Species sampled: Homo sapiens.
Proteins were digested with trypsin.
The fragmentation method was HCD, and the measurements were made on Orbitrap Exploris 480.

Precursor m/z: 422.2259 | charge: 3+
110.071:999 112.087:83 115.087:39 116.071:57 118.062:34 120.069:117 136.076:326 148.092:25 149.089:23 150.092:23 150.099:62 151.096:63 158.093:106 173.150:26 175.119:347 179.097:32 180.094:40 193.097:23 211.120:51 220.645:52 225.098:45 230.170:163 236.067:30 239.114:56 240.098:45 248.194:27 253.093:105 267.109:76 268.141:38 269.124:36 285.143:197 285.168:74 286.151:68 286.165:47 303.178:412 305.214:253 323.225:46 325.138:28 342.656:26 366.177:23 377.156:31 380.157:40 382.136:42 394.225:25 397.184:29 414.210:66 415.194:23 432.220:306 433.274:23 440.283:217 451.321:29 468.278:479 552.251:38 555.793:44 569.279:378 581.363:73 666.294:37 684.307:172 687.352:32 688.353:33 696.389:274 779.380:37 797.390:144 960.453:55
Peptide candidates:
- (tmtpro)-YLDHEQR [very high]
Share of listed intensity explained: 79%
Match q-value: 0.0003
From protein: Serine/threonine-protein phosphatase 2A regulatory subunit B'' subunit alpha (PPP2R3A, Q06190)
Identified fragments: y1 175.119; y2 303.178; y3 432.220; y4 569.279; y4²⁺ 285.143; y5 684.307; y5²⁺ 342.656; y6 797.390; b1 468.278; b2 581.363; b3 696.389; y1-NH3 158.093; y2-H2O 285.168; y2-NH3 286.151; y3-H2O 414.210; y3-NH3 415.194; y4-NH3 552.251; y5-H2O 666.294; y6-H2O 779.380; a1 440.283; internal DH-CO 225.098; internal HE-CO 239.114; internal DH 253.093; internal HE 267.109; internal LDH 366.177; internal DHE 382.136; imm H 110.071; imm R-NH3 112.087; imm Y 136.076; whole tag 305.214